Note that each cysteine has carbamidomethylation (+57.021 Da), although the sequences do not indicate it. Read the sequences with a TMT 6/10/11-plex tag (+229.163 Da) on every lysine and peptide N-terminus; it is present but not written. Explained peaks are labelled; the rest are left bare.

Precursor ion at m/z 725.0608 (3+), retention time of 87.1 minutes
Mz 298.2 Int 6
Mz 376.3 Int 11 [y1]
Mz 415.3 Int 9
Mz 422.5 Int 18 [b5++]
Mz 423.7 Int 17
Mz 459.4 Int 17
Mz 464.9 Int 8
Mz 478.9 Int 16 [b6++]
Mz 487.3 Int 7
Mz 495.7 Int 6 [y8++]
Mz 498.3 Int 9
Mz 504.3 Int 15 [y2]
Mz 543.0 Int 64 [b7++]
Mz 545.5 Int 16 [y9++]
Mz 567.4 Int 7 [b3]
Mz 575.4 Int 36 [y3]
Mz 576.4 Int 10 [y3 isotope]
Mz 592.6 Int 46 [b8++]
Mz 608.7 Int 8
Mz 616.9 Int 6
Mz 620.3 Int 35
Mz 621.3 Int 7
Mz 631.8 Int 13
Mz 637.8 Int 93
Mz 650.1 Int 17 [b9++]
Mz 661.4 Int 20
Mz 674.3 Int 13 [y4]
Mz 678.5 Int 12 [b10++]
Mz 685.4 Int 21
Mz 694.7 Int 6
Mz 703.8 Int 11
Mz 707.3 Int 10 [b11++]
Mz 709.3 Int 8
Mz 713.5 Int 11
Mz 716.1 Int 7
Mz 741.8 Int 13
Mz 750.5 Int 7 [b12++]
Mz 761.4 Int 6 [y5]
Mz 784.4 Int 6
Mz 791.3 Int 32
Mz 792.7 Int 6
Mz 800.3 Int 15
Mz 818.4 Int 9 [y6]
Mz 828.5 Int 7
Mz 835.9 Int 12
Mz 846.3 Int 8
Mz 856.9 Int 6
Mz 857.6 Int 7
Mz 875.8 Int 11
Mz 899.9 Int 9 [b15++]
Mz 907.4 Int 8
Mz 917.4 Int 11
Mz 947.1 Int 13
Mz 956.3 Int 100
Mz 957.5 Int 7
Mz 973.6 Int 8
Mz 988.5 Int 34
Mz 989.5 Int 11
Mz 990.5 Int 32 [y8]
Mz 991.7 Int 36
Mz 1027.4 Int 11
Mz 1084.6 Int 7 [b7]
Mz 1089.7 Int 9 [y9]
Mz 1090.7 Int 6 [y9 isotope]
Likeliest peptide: SHIM(+15.99)EIQVN(+0.98)GGSVAQK (98%)
Mods: oxidation on M4 and deamidation on N9; Precursor neutral mass: 2172.161 Da; Order not shown by the fragments: S1-I3, M4-E5

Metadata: This sample is of Paratrimastix pyriformis origin. Experimental condition: material: cells; tmt channels: differential centrifugation subcellular fractions (LOPIT). The digestion used trypsin. Precursors were fragmented using CID; instrument: Orbitrap Fusion. Expect fragment mass errors of up to 0.5 m/z.